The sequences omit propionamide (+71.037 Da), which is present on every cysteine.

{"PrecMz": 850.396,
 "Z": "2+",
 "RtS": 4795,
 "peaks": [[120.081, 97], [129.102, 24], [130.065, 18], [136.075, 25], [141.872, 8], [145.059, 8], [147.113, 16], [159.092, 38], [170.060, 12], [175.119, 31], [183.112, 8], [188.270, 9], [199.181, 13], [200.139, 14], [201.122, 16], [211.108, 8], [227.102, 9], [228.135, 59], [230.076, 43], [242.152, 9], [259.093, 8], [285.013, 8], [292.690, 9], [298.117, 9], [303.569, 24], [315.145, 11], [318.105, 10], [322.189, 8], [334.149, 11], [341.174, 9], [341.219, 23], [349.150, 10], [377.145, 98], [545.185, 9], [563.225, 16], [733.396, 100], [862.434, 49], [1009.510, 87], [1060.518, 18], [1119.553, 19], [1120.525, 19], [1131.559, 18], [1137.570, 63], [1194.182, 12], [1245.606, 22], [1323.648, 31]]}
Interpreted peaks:
m/z 175.119: y1+ +R
m/z 322.189: y2+ +F
m/z 733.396: y6+
m/z 862.434: y7+ +E
m/z 1009.510: y8+ +F
m/z 1137.570: y9+ +Q
m/z 1323.648: y10+ +W
m/z 230.076: b2+ +ND
m/z 377.145: b3+ +F
m/z 563.225: b4+ +W
m/z 1119.553: y9-H2O+
m/z 349.150: a3+
m/z 200.139: NL-CO internal
m/z 227.102: EP internal
m/z 228.135: NL internal
m/z 315.145: WQ internal
m/z 120.081: imm. F
m/z 159.092: imm. W
First choice: NDFWQFEPSNLFR (confidence 99%)
Molecular formula: C80H106N20O22; Intensity explained: 67%; Backbone bonds with an ion: 8 of 12; Protein match: Sulfate transporter (SLC26A2, Q9BEG8); Precursor neutral mass: 1698.777 Da; Order not shown by the fragments: N1-D2, P8-L11

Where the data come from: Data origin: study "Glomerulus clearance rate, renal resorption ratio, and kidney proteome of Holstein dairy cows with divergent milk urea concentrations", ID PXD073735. The material is from Bos taurus. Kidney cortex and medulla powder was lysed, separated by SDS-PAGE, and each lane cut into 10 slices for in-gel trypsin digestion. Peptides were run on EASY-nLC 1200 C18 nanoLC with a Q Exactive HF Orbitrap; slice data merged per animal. Conditions of this sample: strain: German Holstein; material: kidney cortex and medulla; medium: total mixed ration, 15% crude protein. Protease: trypsin. Spectra were acquired on Q Exactive HF.